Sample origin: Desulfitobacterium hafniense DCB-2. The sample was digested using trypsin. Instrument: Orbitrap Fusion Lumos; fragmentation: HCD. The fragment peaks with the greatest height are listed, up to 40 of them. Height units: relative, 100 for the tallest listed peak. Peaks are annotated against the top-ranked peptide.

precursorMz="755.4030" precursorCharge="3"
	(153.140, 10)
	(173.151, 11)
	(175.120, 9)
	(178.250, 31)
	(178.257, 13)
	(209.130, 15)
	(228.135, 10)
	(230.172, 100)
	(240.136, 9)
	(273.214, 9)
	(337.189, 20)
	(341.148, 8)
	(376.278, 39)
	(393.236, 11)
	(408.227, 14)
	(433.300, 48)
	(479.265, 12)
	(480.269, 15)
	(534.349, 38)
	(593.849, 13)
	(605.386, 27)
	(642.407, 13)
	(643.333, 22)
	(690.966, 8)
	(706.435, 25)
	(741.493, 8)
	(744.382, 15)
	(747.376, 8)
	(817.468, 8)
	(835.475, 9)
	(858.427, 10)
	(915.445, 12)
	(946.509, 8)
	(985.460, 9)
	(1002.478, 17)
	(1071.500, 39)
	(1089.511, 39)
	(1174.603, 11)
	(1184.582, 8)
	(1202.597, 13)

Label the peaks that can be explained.
y1 +K[+229.1629] = 376.278 | y2 +G = 433.300 | y3 +T = 534.349 | y4 +A = 605.386 | y5 +T = 706.435 | y6 +E = 835.475 | b1 +[+229.1629]-Y = 393.236 | b2 +S = 480.269 | b3 +Y = 643.333 | b4 +T = 744.382 | b5 +N = 858.427 | b6 +G = 915.445 | b7 +S = 1002.478 | b8 +S = 1089.511 | b9 +I = 1202.597 | y6-H2O = 817.468 | y7-NH3 = 946.509 | b7-NH3 = 985.460 | b8-H2O = 1071.500 | b9-H2O = 1184.582 | a9 = 1174.603 | internal VQ = 228.135 | tag ion = 230.172

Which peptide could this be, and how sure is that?
[+229.1629]-YSYTNGSSIVQETATGK[+229.1629]
How sure: 0.99

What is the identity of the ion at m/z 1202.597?
m/z 1202.597 = b9; the first 9 residues (YSYTNGSSI), charge 1+.

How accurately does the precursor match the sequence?
The calculated m/z is 755.3985, so the error is +5.9 ppm.